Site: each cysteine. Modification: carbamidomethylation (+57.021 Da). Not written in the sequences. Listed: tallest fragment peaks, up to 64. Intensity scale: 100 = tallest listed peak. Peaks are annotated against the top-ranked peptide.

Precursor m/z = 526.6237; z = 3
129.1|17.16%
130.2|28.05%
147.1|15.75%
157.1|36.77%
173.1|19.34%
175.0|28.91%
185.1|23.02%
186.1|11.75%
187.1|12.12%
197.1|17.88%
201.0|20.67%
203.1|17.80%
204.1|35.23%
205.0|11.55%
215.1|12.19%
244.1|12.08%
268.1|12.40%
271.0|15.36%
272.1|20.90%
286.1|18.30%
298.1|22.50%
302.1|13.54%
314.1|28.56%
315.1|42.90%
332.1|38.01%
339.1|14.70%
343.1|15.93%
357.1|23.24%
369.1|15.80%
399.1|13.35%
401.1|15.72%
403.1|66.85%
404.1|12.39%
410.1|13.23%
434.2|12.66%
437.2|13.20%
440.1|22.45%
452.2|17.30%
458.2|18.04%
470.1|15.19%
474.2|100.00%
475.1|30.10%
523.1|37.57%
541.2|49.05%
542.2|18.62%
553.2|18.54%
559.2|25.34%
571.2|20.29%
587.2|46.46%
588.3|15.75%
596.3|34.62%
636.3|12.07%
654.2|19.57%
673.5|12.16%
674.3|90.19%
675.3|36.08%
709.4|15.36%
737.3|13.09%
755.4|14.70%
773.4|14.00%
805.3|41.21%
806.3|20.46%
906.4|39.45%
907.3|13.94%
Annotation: {"147.1": "y(1) +K", "204.1": "y(2) +G", "332.1": "y(3) +Q", "403.1": "y(4) +A", "474.2": "y(5) +A", "587.2": "y(6) +L", "674.3": "y(7) +S", "805.3": "y(8) +M", "906.4": "y(9) +T", "203.1": "b(2) +TT", "559.2": "b(6)", "773.4": "b(8) +IT", "553.2": "b(11)²⁺ +MSL", "314.1": "y(3)-H2O", "315.1": "y(3)-NH3", "298.1": "b(3)-H2O", "399.1": "b(4)-H2O", "541.2": "b(6)-H2O", "654.2": "b(7)-H2O", "755.4": "b(8)-H2O", "175.0": "a(2)", "404.1": "y(4)+i", "475.1": "y(5)+i", "542.2": "b(6)-H2O+i", "675.3": "y(7)+i", "806.3": "y(8)+i", "907.3": "y(9)+i"}
Best hit: TTLTAAITMSLAAQGK
Match confidence: 99%
Mods: none
Calculated monoisotopic mass: 1576.8494 Da
Precursor mass error: -0.1 ppm
Share of listed intensity explained: 58%
Cleavages seen: 11 of 15
Observed mass: 1576.849 Da
Residues whose order the peaks leave open: L3-A6

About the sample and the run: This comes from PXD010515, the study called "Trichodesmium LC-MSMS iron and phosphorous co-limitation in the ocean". Organism of origin: Trichodesmium erythraeum IMS101. Experimental condition: strain: IMS101. The digest was prepared with trypsin. The peptides were measured on Orbitrap Fusion. Fragment masses are of low resolution, good to about 0.5 m/z.